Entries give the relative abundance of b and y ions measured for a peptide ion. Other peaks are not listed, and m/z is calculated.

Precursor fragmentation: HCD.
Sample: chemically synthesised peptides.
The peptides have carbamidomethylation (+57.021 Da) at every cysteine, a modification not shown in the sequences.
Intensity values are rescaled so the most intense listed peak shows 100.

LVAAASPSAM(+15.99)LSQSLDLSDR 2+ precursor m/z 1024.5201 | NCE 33
175.12 58 y1
213.16 52 b2
284.20 65 b3
290.15 9 y2
355.23 26 b4
377.18 23 y3
426.27 16 b5
490.26 54 y4
605.29 25 y5
718.37 16 y6
768.37 48 y14^2+
805.41 28 y7
811.89 10 y15^2+
933.46 24 y8
1020.50 68 y9
1115.58 9 b12
1133.58 40 y10
1280.62 21 y11
1351.65 9 y12
1438.68 15 y13
1535.74 100 y14
1558.78 60 b16
1622.77 37 y15
1693.81 13 y16

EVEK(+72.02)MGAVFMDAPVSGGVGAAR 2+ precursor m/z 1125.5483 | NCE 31
175.12 30 y1
229.12 12 b2
246.16 10 y2
317.19 7 y3
358.16 2 b3
374.21 17 y4
530.30 11 y6
558.28 33 b4
587.33 31 y7
594.30 2 y13^2+
674.36 13 y8
689.32 10 b5
773.43 12 y9
781.39 8 y17^2+
817.38 23 b7
846.91 5 y18^2+
860.90 2 b16^2+
870.48 76 y10
916.44 20 b8
941.52 62 y11
967.46 1 b19^2+
1056.54 44 y12
1063.51 8 b9
1187.58 48 y13
1194.55 2 b10
1334.65 100 y14
1433.72 40 y15
1561.78 37 y17
1576.74 1 b14
1692.82 16 y18
1777.81 1 b17
1892.94 2 y19

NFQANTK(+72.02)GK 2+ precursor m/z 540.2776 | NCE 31
147.11 9 y1
204.13 25 y2
253.15 1 y4^2+
262.12 37 b2
310.17 1 y5^2+
345.69 1 y6^2+
390.18 29 b3
404.25 25 y3
409.72 4 y7^2+
461.21 5 b4
467.22 1 b8^2+
483.26 5 y8^2+
505.30 23 y4
619.34 39 y5
676.30 1 b6
690.38 100 y6
818.44 69 y7
965.51 2 y8

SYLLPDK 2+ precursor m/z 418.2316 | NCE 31
147.11 26 y1
251.10 30 b2
262.14 15 y2
359.19 100 y3
364.19 7 b3
472.28 22 y4
477.27 2 b4
574.32 19 b5
585.36 44 y5
748.42 3 y6

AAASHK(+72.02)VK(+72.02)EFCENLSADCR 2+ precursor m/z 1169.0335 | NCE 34
143.08 5 b2
175.12 26 y1
214.12 3 b3
301.15 5 b4
438.21 43 b5
638.33 100 b6
737.39 50 b7
937.51 26 b8
1066.55 20 b9
1213.62 8 b10

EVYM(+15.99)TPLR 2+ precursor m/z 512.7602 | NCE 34
175.12 100 y1
229.12 9 b2
288.20 21 y2
385.26 15 y3
486.30 13 y4
633.34 9 y5
796.40 16 y6

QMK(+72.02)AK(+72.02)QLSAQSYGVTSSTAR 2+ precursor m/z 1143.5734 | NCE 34
175.12 27 y1
246.16 14 y2
260.11 11 b2
460.22 37 b3
521.27 14 y5
531.26 13 b4
622.32 37 y6
714.36 13 y14^2+
731.38 9 b5
778.39 16 y15^2+
778.41 16 y8
941.47 11 y9
1028.50 31 y10
1156.56 36 y11
1227.60 42 y12
1314.63 100 y13
1427.71 65 y14
1555.77 36 y15
1755.89 23 y16
1826.92 13 y17

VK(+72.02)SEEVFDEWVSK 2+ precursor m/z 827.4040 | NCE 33
147.11 42 y1
234.14 48 y2
300.19 100 b2
333.21 23 y3
387.22 22 b3
516.27 7 b4
519.29 46 y4
645.31 11 b5
648.34 26 y5
763.36 10 y6
910.43 54 y7
1009.50 35 y8
1138.54 17 y9
1267.58 29 y10
1354.62 96 y11

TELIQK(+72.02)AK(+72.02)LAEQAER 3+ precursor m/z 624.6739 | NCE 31
175.12 29 y1
231.10 61 b2
252.13 1 y4^2+
304.16 11 y2
316.65 1 y5^2+
344.18 39 b3
352.17 3 y6^2+
375.20 19 y3
393.22 7 b6^2+
408.71 2 y7^2+
457.27 14 b4
503.26 29 y4
508.77 5 y8^2+
528.80 2 b8^2+
544.29 2 y9^2+
585.32 12 b5
632.30 53 y5
644.35 5 y10^2+
703.34 100 y6
749.41 2 b12^2+
785.44 16 b6
816.42 75 y7
849.45 1 b14^2+
856.48 19 b7
1016.54 22 y8
1056.59 6 b8
1087.57 16 y9
1169.68 1 b9
1240.71 1 b10
1287.69 4 y10
1415.75 2 y11

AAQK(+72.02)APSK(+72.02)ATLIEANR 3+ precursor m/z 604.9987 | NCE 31
143.08 10 b2
175.12 100 y1
271.14 15 b3
289.16 6 y2
301.67 5 y5^2+
358.21 4 y6^2+
360.20 28 y3
463.75 2 b8^2+
471.26 17 b4
489.24 65 y4
542.29 40 b5
544.31 2 y9^2+
549.79 4 b10^2+
602.33 80 y5
636.35 16 y11^2+
639.35 4 b6
662.88 8 b12^2+
715.41 36 y6
726.38 3 b7
727.40 11 b13^2+
762.92 2 b14^2+
816.46 47 y7
819.94 2 b15^2+
887.49 33 y8
926.49 2 b8
1087.61 2 y9
1098.58 1 b10
1174.64 3 y10
1271.70 1 y11
1324.75 2 b12